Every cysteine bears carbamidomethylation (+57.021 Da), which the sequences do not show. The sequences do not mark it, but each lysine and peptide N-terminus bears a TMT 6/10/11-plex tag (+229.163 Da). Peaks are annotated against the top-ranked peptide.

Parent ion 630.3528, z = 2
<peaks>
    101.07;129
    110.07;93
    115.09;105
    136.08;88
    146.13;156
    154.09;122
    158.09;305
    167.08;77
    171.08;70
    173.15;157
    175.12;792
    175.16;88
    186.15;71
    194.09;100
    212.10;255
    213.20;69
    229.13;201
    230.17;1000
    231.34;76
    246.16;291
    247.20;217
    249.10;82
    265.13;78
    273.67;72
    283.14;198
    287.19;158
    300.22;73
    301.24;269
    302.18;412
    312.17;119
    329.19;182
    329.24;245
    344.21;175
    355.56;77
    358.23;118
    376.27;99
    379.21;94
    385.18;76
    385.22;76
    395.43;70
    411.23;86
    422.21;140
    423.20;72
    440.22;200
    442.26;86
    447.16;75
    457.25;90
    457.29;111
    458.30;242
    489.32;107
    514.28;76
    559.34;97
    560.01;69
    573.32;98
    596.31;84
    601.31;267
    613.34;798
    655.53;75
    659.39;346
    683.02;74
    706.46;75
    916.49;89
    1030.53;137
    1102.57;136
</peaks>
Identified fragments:
m/z 230.17: intact tag
m/z 287.19: b(1)
m/z 344.21: b(2)
m/z 376.27: y(1)
m/z 489.32: y(2)
m/z 514.28: b(4)
m/z 573.32: a(5)
m/z 601.31: b(5)
m/z 659.39: y(4)
m/z 916.49: y(7)
Top candidate: GGP[Oxidation]GSP[Oxidation]GP[Oxidation]K (about even, 40%) / something unlisted (about even, 60%)

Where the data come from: Sample from Mus musculus. Ex vivo enhanced RNA interactome capture (eRIC) was used to define the RNA-bound proteomes of mouse brain, kidney and liver, comparing UV-crosslinked organ cryosections with non-crosslinked controls and with the total proteome input. Sample details: strain: C57BL/6J; genotype: wild type. Proteolysis: trypsin. Run on Orbitrap Fusion Lumos.